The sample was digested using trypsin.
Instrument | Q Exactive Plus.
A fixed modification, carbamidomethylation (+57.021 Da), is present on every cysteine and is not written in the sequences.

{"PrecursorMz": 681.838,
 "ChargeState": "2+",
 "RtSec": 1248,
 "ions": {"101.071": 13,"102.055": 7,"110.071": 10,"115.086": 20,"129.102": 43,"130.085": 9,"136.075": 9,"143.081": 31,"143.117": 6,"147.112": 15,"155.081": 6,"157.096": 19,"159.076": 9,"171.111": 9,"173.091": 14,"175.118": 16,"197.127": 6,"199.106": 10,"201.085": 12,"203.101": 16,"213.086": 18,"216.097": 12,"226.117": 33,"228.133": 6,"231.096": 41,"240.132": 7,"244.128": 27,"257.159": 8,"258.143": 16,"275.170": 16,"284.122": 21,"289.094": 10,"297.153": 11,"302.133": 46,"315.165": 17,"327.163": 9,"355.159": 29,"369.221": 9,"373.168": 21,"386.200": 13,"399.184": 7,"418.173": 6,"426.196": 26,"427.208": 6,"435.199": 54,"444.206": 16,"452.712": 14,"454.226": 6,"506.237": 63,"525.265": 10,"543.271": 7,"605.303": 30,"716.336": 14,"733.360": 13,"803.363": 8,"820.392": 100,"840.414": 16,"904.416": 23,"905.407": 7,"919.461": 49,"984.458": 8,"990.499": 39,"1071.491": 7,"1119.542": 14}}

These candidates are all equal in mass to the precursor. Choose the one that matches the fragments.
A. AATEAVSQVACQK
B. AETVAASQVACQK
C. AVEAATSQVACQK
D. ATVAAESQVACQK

Option A, AATEAVSQVACQK. Totals of matched b and y ions: 15 for A, 10 for B, 9 for C and 9 for D.

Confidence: 0.99
Matched peaks:
101.071	imm Q
102.055	imm E
115.086	a2+
129.102	y1-H2O+
130.085	y1-NH3+
143.081	b2+
143.117	internal AV-CO
147.112	y1+
155.081	internal AT-H2O
171.111	internal AV
173.091	internal AT
201.085	internal EA
203.101	internal TE-CO
213.086	internal TE-H2O
216.097	internal SQ
226.117	b3-H2O+
228.133	internal QV
231.096	internal TE
244.128	b3+
257.159	y2-H2O+
258.143	y2-NH3+
275.170	y2+
284.122	internal ATE-H2O
289.094	internal CQ
297.153	internal VSQ-H2O
302.133	internal ATE
315.165	internal VSQ
355.159	b4-H2O+
373.168	b4+
386.200	internal AVSQ
418.173	y3-NH3+
426.196	b5-H2O+
435.199	y3+
444.206	b5+
506.237	y4+
525.265	b6-H2O+
543.271	b6+
605.303	y5+
716.336	y6-NH3+
733.360	y6+
803.363	y7-NH3+
820.392	y7+
919.461	y8+
990.499	y9+
1119.542	y10+